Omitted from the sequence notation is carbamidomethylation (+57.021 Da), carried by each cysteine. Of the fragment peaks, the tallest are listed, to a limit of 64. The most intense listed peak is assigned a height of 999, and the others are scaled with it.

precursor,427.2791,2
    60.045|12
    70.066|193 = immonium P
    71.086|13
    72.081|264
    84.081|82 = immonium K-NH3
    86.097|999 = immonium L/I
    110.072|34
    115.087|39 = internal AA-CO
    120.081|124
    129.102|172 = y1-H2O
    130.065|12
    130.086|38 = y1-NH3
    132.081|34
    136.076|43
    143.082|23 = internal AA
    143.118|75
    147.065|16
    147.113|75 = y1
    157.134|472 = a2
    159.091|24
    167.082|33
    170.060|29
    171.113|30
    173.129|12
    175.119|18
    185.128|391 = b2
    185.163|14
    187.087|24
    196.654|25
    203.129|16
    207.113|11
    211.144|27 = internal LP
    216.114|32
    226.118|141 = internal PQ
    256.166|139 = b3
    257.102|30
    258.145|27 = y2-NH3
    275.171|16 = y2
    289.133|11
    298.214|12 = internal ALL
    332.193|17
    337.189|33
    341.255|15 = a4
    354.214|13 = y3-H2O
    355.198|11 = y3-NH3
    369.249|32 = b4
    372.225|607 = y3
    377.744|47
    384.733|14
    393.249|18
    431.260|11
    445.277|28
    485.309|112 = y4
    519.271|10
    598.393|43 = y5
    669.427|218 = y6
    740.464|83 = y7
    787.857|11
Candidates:
* LAALLPQK [very high]
Modifications: none
Formula: C40H72N10O10
Calculated monoisotopic mass: 852.5433 Da
Error: +0.4 ppm
Share of listed intensity explained: 78%
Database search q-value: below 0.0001
Protein match: C2H2-type domain-containing protein (SMACR_00463, A0A8S8ZPJ8)
Residues: 127-134

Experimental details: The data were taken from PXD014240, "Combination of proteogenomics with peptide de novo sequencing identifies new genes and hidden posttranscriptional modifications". The sample is from Sordaria macrospora. Sample details: strain: R19027 (wild type); genotype: wild type; genome: PRJNA391581; material: mycelium; time: 7 days; medium: BMM liquid medium; method: trypsin digestion, pH 8. The enzyme used for digestion was trypsin.